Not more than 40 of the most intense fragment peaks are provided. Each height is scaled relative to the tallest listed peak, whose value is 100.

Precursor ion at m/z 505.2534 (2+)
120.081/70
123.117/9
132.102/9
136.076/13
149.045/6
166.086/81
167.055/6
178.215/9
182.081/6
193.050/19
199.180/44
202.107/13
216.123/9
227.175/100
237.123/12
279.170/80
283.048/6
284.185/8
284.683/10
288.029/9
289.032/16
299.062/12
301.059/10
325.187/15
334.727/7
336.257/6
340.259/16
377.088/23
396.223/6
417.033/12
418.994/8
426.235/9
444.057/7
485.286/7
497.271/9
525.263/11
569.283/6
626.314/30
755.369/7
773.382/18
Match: TPNLAEFAF
Estimated confidence: 0.99
Could also be: none
Modified residues: none; Theoretical neutral mass: 1008.4916 Da; Matched intensity: 36%; Backbone bonds with an ion: 5 of 8; Protein match: Alpha-1-antitrypsin (SERPINA1, P01009); Position in protein: 51-59; Residues whose order the peaks leave open: T1-L4
Assignments: 120.081 (imm(F)) | 166.086 (y1) | 237.123 (y2) | 325.187 (int. PNL) | 396.223 (int. PNLA) | 426.235 (b4) | 497.271 (b5) | 525.263 (int. PNLAE) | 626.314 (b6) | 755.369 (b7-H2O) | 773.382 (b7)

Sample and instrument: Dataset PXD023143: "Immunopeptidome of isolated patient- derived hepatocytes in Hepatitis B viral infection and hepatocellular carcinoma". Sample species: Homo sapiens. The sample: extract: HLA-I bound peptides (immunoprecipitation). Measurement was carried out with no protease digestion. Instrument: Orbitrap Fusion Lumos; fragmentation: HCD.